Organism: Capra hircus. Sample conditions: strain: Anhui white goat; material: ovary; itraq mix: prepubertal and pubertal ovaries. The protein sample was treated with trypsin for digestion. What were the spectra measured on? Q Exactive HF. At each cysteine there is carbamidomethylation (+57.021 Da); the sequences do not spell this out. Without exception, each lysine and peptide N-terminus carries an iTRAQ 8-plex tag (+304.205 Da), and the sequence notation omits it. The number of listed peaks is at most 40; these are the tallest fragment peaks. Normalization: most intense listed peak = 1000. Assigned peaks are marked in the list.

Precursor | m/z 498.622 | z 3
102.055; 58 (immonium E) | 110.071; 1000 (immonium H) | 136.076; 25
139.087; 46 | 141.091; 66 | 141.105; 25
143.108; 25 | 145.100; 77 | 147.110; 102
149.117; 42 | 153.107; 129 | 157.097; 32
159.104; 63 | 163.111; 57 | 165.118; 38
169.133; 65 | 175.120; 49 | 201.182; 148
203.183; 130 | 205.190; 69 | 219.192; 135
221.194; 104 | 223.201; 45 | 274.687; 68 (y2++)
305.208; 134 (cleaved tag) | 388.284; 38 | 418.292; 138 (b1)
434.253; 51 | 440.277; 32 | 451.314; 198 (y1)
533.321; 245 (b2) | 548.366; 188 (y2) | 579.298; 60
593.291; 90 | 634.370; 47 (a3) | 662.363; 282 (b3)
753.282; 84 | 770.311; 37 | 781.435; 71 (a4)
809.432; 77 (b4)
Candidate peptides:
- IDEFHPK, probability 98%
Modified residues: only the fixed ones; Calculated mass: 1492.8499 Da; Explained intensity: 57%; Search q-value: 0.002; Protein: Msx2-interacting protein (SPEN, A0A452G1G8); Measured neutral mass: 1492.844 Da